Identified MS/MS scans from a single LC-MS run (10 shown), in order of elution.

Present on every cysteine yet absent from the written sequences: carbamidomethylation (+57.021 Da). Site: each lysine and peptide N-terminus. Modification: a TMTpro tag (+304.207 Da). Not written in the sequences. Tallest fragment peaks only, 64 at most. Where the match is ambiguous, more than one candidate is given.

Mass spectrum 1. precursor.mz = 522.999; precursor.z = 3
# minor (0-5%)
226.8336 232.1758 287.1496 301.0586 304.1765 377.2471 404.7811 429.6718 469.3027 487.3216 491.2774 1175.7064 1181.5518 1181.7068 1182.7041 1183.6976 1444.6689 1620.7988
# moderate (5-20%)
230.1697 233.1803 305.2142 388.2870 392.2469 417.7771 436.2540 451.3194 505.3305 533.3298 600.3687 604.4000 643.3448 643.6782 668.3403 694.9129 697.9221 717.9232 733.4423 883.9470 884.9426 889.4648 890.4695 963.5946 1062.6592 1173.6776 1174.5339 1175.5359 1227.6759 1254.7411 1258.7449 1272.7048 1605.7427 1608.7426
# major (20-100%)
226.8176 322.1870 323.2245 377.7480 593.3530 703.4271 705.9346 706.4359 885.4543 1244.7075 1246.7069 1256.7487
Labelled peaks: 305.2142 (intact tag), 392.2469 (b1), 417.7771 (y4 2+), 487.3216 (b2-H2O), 505.3305 (b2), 604.4000 (b3), 733.4423 (b4), 963.5946 (y5), 1062.6592 (y6)
Ranking:
* SIVELNKR (confidence 0.90)
Molecular formula: C57[13C]14H125N15[15N]4O19 | Protein: DNA polymerase III subunit gamma/tau (dnaX, Q6MH32) | Precursor neutral mass: 1565.975 Da | Stretches of unproven order: L5-R8

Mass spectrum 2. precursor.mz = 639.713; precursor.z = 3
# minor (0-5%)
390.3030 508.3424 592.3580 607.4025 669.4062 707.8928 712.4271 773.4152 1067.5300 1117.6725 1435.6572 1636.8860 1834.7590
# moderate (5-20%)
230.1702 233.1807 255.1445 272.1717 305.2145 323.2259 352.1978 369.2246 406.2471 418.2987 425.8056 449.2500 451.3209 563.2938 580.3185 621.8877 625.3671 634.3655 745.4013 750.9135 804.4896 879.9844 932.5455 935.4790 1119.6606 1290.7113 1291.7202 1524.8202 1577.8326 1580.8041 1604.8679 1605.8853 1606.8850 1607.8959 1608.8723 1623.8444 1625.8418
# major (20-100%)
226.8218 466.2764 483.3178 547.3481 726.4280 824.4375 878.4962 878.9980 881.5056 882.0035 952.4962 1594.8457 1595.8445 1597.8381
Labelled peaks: 255.1445 (y2-NH3), 272.1717 (y2), 305.2145 (intact tag), 352.1978 (y3-NH3), 369.2246 (y3), 390.3030 (a1), 418.2987 (b1), 425.8056 (b2 2+), 449.2500 (y4-NH3), 466.2764 (y4), 483.3178 (b3 2+), 547.3481 (b4 2+), 563.2938 (y5-NH3), 580.3185 (y5), 669.4062 (b6 2+), 726.4280 (b7 2+), 824.4375 (y7), 935.4790 (y8-NH3), 952.4962 (y8), 1067.5300 (y9)
Ranking:
* LKDQPFNPPPR (confidence 0.99)
Molecular formula: C76[13C]14H143N19[15N]4O22 | Protein: Methylenetetrahydrofolate--tRNA-(uracil-5-)-methyltransferase TrmFO (trmFO, Q6MHW5) | Precursor neutral mass: 1916.117 Da | Stretches of unproven order: P5-F6, P10-R11

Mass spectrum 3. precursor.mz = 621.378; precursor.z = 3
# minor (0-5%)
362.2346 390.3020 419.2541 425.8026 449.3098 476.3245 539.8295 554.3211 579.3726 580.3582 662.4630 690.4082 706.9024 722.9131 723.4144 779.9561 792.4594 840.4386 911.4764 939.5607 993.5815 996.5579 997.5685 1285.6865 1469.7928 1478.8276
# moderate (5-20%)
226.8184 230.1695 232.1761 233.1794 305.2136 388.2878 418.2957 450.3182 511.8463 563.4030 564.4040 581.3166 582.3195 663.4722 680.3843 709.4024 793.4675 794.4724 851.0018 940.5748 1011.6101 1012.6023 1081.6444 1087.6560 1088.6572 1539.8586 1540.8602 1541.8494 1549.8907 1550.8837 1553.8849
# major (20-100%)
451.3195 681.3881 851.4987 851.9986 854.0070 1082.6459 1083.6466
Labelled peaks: 305.2136 (intact tag), 390.3020 (a1), 418.2957 (b1), 425.8026 (b2 2+), 451.3195 (y1), 476.3245 (b3 2+), 511.8463 (b4 2+), 580.3582 (y2), 709.4024 (y3), 722.9131 (y7 2+), 723.4144 (y7 2+ iso1), 840.4386 (y4), 911.4764 (y5)
Ranking:
* IKTAMEEK (confidence 0.90)
Molecular formula: C64[13C]21H147N13[15N]6O23S | Protein: Putative Flagellin Flp1-like domain-containing protein (Bd0119, Q6MRG6) | Precursor neutral mass: 1861.112 Da | Stretches of unproven order: none

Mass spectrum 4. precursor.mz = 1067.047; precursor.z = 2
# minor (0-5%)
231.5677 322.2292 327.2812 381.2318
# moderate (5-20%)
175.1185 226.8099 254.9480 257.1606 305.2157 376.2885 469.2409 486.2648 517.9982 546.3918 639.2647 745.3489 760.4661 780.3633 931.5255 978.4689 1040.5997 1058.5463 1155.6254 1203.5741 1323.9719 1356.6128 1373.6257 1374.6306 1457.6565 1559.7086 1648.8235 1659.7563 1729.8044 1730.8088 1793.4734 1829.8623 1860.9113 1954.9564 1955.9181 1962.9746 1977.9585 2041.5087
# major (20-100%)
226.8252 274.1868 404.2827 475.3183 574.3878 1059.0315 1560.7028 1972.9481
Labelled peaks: 175.1185 (y1), 257.1606 (y2-NH3), 274.1868 (y2), 305.2157 (intact tag), 376.2885 (a1), 404.2827 (b1), 469.2409 (y4-NH3), 475.3183 (b2), 486.2648 (y4), 546.3918 (a3), 574.3878 (b3), 760.4661 (b4), 780.3633 (y6), 931.5255 (b6), 978.4689 (y8), 1155.6254 (b8), 1373.6257 (y12), 1374.6306 (y12 iso1), 1559.7086 (y13), 1729.8044 (y15)
Ranking:
* VAVWGNHSPTMYPDVR (confidence 0.99)
Molecular formula: C90[13C]7H146N24[15N]2O26S | Protein: Malate dehydrogenase (mdh, P61973) | Precursor neutral mass: 2132.079 Da | Stretches of unproven order: G5-N6, H7-S8, P9-T10, M11-Y12, P13-D14

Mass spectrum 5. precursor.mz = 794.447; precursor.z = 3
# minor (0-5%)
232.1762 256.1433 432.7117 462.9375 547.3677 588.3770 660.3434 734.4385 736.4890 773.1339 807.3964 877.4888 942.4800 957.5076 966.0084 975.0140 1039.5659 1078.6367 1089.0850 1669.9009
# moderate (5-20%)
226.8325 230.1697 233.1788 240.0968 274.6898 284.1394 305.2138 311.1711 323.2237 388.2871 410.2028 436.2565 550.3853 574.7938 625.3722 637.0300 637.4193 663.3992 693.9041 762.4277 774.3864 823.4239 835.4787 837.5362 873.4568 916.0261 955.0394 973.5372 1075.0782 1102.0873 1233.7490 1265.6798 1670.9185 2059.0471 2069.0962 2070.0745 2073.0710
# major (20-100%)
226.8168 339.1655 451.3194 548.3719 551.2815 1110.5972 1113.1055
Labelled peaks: 305.2138 (intact tag), 436.2565 (b1), 451.3194 (y1), 550.3853 (y2), 551.2815 (b2), 574.7938 (b8 2+), 637.4193 (y3), 736.4890 (y4), 807.3964 (b4), 823.4239 (b12 2+), 837.5362 (y5), 916.0261 (y14 2+), 966.0084 (b15 2+), 973.5372 (y15 2+), 1233.7490 (y8)
Ranking:
* MDQQGAGRPWITVSVK (confidence 0.99)
Molecular formula: C93[13C]14H175N25[15N]4O29S | Protein: Putative lipoprotein (Bd0296, Q6MR05) | Precursor neutral mass: 2380.319 Da | Stretches of unproven order: G5-R8, P9-I11

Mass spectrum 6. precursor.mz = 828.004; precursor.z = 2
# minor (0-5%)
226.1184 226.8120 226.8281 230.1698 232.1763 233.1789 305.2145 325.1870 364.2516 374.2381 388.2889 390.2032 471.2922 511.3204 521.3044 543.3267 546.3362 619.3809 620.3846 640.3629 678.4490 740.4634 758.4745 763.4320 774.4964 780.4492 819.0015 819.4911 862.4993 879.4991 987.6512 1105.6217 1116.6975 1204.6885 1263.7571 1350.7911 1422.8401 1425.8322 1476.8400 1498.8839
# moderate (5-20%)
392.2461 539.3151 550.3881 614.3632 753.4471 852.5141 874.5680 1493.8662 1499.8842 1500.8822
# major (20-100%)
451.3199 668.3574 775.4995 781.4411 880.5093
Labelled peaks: 226.1184 (internal PQ), 305.2145 (intact tag), 325.1870 (internal VPQ), 364.2516 (a1), 390.2032 (internal FEI), 392.2461 (b1), 451.3199 (y1), 511.3204 (a2), 521.3044 (b2-H2O), 539.3151 (b2), 550.3881 (y2), 640.3629 (a3), 668.3574 (b3), 678.4490 (y3), 753.4471 (a4), 758.4745 (y4-NH3), 763.4320 (b4-H2O), 775.4995 (y4), 781.4411 (b4), 819.0015 (p-H2O 2+), 819.4911 (p-NH3 2+), 852.5141 (a5), 862.4993 (b5-H2O), 874.5680 (y5), 880.5093 (b5), 987.6512 (y6), 1105.6217 (b7), 1116.6975 (y7), 1204.6885 (b8), 1263.7571 (y8)
Ranking:
* SFEIVPQVK (confidence 0.99)
Molecular formula: C65[13C]14H129N13[15N]4O20 | Protein: Phosphate-binding protein (pstS, Q6MMH3) | Precursor neutral mass: 1653.993 Da | Stretches of unproven order: none

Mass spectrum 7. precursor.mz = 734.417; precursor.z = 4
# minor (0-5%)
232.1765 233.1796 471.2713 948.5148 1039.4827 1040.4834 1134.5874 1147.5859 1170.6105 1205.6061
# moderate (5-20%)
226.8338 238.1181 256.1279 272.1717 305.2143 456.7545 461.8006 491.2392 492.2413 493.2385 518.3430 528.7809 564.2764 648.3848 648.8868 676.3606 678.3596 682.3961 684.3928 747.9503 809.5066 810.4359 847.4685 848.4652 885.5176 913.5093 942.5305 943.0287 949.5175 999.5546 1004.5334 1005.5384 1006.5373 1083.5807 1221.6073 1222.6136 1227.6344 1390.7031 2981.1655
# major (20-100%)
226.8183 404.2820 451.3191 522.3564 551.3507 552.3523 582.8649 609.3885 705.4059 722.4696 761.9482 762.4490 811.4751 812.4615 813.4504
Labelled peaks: 305.2143 (intact tag), 451.3191 (y1), 461.8006 (b3 2+), 518.3430 (b4 2+), 522.3564 (y2), 582.8649 (b5 2+), 609.3885 (y3), 648.3848 (b6 2+), 648.8868 (b6 2+ iso1), 705.4059 (b8 2+), 722.4696 (y4), 761.9482 (b9 2+), 762.4490 (b9 2+ iso1), 809.5066 (y5), 811.4751 (b10 2+), 942.5305 (b12 2+), 943.0287 (b12 2+ iso1), 999.5546 (b13 2+)
Ranking:
* GKQLEMGGLVFDNQSLSAK (confidence 0.99)
Molecular formula: C111[13C]21H219N27[15N]6O38S | Protein: Uncharacterized protein (Bd0498, Q6MQH0) | Precursor neutral mass: 2933.639 Da | Stretches of unproven order: G1-Q3, F11-D12

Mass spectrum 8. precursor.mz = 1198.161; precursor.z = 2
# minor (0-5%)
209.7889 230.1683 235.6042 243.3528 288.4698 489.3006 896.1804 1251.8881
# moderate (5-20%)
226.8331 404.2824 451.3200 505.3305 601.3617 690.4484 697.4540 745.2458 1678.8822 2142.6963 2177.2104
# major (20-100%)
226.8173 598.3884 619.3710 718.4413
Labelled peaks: 404.2824 (b1), 451.3200 (y1), 505.3305 (b2), 598.3884 (y2), 601.3617 (b3-H2O), 619.3710 (b3), 690.4484 (a4), 697.4540 (y3), 718.4413 (b4)
Ranking:
* VTNVPYSGFNESVVFK (confidence 0.90)
Molecular formula: C99[13C]14H173N21[15N]4O31 | Protein: Putative inactivated Zn-dependent peptidase, PMBA ortholog (pmbA, Q6MPA0) | Precursor neutral mass: 2394.307 Da | Stretches of unproven order: P5-V13

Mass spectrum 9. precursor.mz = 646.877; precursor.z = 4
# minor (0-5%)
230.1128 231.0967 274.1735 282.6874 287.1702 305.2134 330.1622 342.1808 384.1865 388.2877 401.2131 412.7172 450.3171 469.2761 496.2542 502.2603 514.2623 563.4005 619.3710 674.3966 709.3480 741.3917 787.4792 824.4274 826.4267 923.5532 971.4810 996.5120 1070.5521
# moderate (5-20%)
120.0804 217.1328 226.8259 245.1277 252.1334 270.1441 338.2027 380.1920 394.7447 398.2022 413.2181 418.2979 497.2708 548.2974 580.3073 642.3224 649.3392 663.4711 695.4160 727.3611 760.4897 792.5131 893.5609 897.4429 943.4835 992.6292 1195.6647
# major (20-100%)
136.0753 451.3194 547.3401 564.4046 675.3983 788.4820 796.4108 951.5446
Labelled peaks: 120.0804 (F immonium), 136.0753 (Y immonium), 217.1328 (internal PF-CO), 230.1128 (internal TQ), 231.0967 (internal TE), 245.1277 (internal PF), 252.1334 (internal PAT-H2O), 270.1441 (internal PAT), 305.2134 (intact tag), 342.1808 (internal PFP), 398.2022 (internal PATQ), 413.2181 (internal PFPA), 418.2979 (b1), 451.3194 (y1), 497.2708 (internal PATQV), 514.2623 (internal PFPAT), 547.3401 (b2), 564.4046 (y2), 642.3224 (internal PFPATQ), 663.4711 (y3), 675.3983 (b3), 695.4160 (y10 2+), 760.4897 (a4), 788.4820 (b4), 792.5131 (y4), 893.5609 (y5), 923.5532 (a5), 951.5446 (b5), 992.6292 (y6), 1195.6647 (b7)
Ranking:
* LEQIYPFPATQVTEVLK (confidence 0.99)
Molecular formula: C109[13C]14H196N22[15N]4O33 | Protein: oxoglutarate dehydrogenase (succinyl-transferring) (sucA, Q6MJP2) | Precursor neutral mass: 2583.479 Da | Stretches of unproven order: P6-F7, P8-Q11
Probable co-eluting peptide: QSEFFVTFFTPER (3+), giving 401.2131 (y3), 502.2603 (y4), 796.4108 (b4), 897.4429 (y7), 943.4835 (b5), 996.5120 (y8)

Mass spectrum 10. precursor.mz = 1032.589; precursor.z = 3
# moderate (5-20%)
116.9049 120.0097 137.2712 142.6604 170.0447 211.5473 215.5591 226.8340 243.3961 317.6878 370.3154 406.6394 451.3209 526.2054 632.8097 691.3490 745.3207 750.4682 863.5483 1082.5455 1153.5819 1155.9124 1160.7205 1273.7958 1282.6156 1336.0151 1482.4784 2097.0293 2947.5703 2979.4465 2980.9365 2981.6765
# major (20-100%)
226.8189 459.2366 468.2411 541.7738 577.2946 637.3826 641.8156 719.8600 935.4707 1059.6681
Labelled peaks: 451.3209 (y1), 637.3826 (y3), 750.4682 (y4), 863.5483 (y5), 935.4707 (b7), 1059.6681 (y7), 1082.5455 (b8), 1153.5819 (b9), 1160.7205 (y8), 1273.7958 (y9), 1282.6156 (b10)
Ranking:
* DGTQGTAFAEVGIVTAITPVLLGEK (confidence 0.90)
Molecular formula: C127[13C]14H233N29[15N]4O43 | Protein: Putative pilus assembly transmembrane protein (PilQ, Q6MRH2) | Precursor neutral mass: 3094.745 Da | Stretches of unproven order: D1-A7, V11-A16, P19-V20, G23-E24

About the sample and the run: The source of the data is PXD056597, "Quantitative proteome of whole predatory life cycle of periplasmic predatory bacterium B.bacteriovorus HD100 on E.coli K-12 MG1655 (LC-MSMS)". The sample material stems from Bdellovibrio bacteriovorus HD100. Protease for the digest: trypsin. Spectra were acquired on Orbitrap Fusion Lumos.